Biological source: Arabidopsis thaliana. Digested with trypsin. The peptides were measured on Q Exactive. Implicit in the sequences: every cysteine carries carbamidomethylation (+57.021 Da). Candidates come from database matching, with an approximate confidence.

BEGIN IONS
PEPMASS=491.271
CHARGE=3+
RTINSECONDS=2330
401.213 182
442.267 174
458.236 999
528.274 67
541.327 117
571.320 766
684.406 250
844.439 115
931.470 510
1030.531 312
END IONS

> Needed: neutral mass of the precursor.
Result 1470.791 Da; calc: (m/z − 1.00728) × 3.

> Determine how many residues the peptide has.
Peptide length = 14 residues.

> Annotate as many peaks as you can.
y3 at 401.213; b5 at 442.267; y4 at 458.236; b6 at 541.327; y5 at 571.320; y6 at 684.406; y7 at 844.439; y8 at 931.470; y9 at 1030.531

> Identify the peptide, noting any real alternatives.
AVSAIVSCLLGPER
Estimated confidence: confident